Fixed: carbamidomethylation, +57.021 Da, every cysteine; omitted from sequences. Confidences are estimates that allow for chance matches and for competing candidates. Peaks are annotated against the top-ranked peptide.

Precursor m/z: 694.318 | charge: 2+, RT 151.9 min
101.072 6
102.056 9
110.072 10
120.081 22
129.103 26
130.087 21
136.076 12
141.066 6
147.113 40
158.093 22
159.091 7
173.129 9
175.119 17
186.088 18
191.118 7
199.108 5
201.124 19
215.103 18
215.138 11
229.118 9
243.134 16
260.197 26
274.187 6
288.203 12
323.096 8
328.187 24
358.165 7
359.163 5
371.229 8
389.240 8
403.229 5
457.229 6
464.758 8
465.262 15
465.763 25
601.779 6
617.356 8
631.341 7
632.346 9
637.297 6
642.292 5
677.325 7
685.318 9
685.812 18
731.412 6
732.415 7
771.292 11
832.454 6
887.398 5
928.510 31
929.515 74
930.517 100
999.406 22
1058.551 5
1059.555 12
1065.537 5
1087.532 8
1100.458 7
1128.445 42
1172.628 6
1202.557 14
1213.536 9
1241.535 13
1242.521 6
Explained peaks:
147.113: y1+ +K
260.197: y2+ +L
389.240: y3+ +E
617.356: y5+ +LD
1087.532: y9+
1202.557: y10+ +D
601.779: y10++
637.297: y11++ +A
186.088: b2+ +NA
771.292: b7+
999.406: b9+ +LD
1128.445: b10+ +E
1241.535: b11+ +L
129.103: y1-H2O+
130.087: y1-NH3+
371.229: y3-H2O+
158.093: a2+
1100.458: a10+
1213.536: a11+
685.318: precursor-H2O++
685.812: precursor-NH3++
358.165: LDE internal
102.056: imm(E)
136.076: imm(Y)
Putative peptide: NADGYIDLDELK with a sodium ion in place of a proton (+21.982 Da) (unlocalised)
ID confidence: fairly high
Other contenders: none close
Source protein: Troponin C, slow skeletal and cardiac muscles (TNNC1, P63316)
Taxon: Homo sapiens
Precursor neutral mass: 1386.621 Da

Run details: Species of origin: Homo sapiens. Experimental condition: run type: pooled QC; method: Q Exactive HF-X, label-free data-dependent acquisition, unfractionated. Proteins were proteolysed with trypsin. Acquired with HCD fragmentation.